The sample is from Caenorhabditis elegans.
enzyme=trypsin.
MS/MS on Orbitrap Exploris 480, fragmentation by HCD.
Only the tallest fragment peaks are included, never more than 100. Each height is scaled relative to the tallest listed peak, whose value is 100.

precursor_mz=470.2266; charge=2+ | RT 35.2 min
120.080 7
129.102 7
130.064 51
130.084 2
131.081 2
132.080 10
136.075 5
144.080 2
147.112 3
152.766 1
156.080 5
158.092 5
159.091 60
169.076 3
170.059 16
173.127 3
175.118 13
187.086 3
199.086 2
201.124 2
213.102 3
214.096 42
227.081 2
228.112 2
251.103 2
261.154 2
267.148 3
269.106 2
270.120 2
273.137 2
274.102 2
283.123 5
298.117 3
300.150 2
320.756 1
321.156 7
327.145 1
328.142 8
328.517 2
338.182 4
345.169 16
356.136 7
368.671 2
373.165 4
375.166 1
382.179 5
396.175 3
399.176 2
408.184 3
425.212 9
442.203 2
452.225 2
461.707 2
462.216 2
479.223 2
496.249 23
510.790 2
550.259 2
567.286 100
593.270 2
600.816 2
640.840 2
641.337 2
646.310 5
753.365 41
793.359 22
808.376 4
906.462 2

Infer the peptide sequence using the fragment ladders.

The neutral mass of the precursor (m/z 470.2266, 2+) is 938.439 Da.

y ladder, read from the C-terminal end, beginning with water plus a proton (19.018):
y1 175.118: +156.100 = R
y2 338.182: +163.064 = Y
y3 425.212: +87.030 = S
y4 496.249: +71.037 = A
y5 567.286: +71.037 = A
y6 753.365: +186.079 = W
End of the y ladder to MH+: 186.08 = W

The spectrum is assigned to WWAASYR, calculated mass 938.440 Da.

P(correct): 99%
Assignments:
m/z 175.118: y(1)
m/z 338.182: y(2)
m/z 425.212: y(3)
m/z 496.249: y(4)
m/z 567.286: y(5)
m/z 753.365: y(6)
m/z 373.165: b(2)
m/z 158.092: y(1)-NH3
m/z 321.156: y(2)-NH3
m/z 408.184: y(3)-NH3
m/z 479.223: y(4)-NH3
m/z 550.259: y(5)-NH3
m/z 368.671: y(6)-NH3^2
m/z 345.169: a(2)
m/z 461.707: p-NH3^2
m/z 251.103: SY internal
m/z 136.075: immonium Y
m/z 159.091: immonium W